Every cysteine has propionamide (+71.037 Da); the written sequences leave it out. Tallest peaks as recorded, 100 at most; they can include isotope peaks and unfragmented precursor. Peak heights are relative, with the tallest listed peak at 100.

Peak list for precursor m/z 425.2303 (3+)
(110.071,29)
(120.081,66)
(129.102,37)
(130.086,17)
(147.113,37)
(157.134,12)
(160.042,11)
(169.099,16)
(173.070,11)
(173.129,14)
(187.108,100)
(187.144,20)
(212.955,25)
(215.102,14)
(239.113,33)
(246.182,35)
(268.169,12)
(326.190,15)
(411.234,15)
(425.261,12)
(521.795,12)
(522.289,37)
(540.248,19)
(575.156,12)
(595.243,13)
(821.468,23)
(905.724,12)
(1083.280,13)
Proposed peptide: DVTHSIVFEVK (prob. 99%)
PTMs: none | Calculated monoisotopic mass: 1272.6714 Da | Explained intensity: 69% | Bond coverage: 6 of 10 | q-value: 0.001 | Neutral mass: 1272.669 Da
Ion assignments: 110.071 (imm H), 120.081 (imm F), 129.102 (y1-H2O), 130.086 (y1-NH3), 147.113 (y1), 187.108 (a2), 215.102 (b2), 239.113 (internal TH), 246.182 (y2), 411.234 (y7++), 522.289 (y4), 540.248 (b5), 821.468 (y7)

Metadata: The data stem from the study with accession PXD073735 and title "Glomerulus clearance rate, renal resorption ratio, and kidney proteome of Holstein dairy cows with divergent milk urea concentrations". The sample was prepared from Bos taurus. Sample conditions: strain: German Holstein; material: kidney cortex and medulla; medium: total mixed ration, 15% crude protein. Digestion: trypsin. The measurements were made on Q Exactive HF.